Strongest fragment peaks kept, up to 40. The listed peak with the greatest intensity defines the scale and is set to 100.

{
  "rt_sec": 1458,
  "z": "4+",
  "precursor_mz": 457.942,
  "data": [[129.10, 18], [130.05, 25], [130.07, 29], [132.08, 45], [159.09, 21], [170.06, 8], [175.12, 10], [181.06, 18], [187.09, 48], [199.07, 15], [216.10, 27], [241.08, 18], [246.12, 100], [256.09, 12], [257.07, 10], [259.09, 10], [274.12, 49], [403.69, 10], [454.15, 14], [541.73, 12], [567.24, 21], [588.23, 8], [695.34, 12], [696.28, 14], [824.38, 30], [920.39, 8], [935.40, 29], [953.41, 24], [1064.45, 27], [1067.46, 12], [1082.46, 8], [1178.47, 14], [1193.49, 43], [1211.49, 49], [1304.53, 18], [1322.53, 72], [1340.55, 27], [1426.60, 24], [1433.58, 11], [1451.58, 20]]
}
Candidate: SWSQEEEEKLC(gsh)R [85%] / other [15%]
Mods: glutathionylation on C11; Calculated monoisotopic mass: 1827.7404 Da; Bonds covered: 8 of 11; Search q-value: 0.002; From protein: PABS domain-containing protein (SMACR_06606, A0A8S8ZQ55); Neutral mass: 1827.739 Da; Order taken from the database: S1-W2, S3-Q4, L10-C11
Fragment assignments:
m/z 159.09: Imm-W
m/z 175.12: y1+
m/z 216.10: SQ internal
m/z 241.08: EE-H2O internal
m/z 246.12: a2+
m/z 259.09: EE internal
m/z 274.12: b2+
m/z 541.73: y6++
m/z 567.24: b9++
m/z 696.28: y3+
m/z 824.38: y4+
m/z 935.40: y5-H2O+
m/z 953.41: y5+
m/z 1064.45: y6-H2O+
m/z 1082.46: y6+
m/z 1193.49: y7-H2O+
m/z 1211.49: y7+
m/z 1322.53: y8-H2O+
m/z 1340.55: y8+
m/z 1451.58: y9-NH3+

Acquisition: Taxonomy: Sordaria macrospora. Experimental condition: strain: R19027 (wild type); genotype: wild type; genome: PRJNA391581; material: mycelium; time: 7 days; medium: BMM liquid medium; method: trypsin digestion, pH 8. The protein sample was treated with trypsin for digestion.